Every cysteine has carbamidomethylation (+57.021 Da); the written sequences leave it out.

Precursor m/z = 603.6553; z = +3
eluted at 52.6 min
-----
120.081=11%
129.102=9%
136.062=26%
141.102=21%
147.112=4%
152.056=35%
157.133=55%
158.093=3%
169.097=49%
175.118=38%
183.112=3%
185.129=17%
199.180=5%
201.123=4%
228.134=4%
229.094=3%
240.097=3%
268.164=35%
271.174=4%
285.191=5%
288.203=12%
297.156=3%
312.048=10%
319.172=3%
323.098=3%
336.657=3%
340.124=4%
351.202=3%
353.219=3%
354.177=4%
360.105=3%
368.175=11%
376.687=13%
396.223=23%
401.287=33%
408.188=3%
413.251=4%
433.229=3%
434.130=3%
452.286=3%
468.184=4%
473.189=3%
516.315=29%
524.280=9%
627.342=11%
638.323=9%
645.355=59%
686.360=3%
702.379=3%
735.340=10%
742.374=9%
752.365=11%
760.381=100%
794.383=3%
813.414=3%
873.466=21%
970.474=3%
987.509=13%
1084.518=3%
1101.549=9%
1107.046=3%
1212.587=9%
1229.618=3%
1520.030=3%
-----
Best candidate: ALPAVQQNNLDEDLIR (confidence 99%)
Modifications: none
Calculated mass: 1807.9428 Da
Precursor error: +0.7 ppm
Bonds covered: 13 of 15
Protein match: Ubiquitin-like modifier-activating enzyme 1 (UBA1, P22314)
Location: 369-384
Species: Homo sapiens
Measured neutral mass: 1807.944 Da
Annotation: y6 760.381, y5 645.355, a2 157.133, int(PA) 169.097, y1 175.118, int(PAV) 268.164, y3 401.287, y4 516.315, int(PAVQ) 396.223, y7 873.466, int(PA-CO) 141.102, b2 185.129, y8 987.509, y2 288.203, y5-H2O 627.342, int(PAVQQ) 524.280, y10-NH3 1212.587, y6-H2O 742.374, int(PAVQQN) 638.323, y9 1101.549, y2-NH3 271.174, int(VQ) 228.134, y8-NH3 970.474, y1-NH3 158.093, y10 1229.618, b4 353.219, y9-NH3 1084.518, int(NN) 229.094, b5 452.286, int(LDED) 473.189, int(DED) 360.105

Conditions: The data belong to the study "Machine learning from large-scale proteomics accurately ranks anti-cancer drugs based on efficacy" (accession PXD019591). The sample under study is from Homo sapiens. Sample conditions: material: cancer cell line. The proteins underwent trypsin digestion. Data were collected with HCD fragmentation on Q Exactive Plus.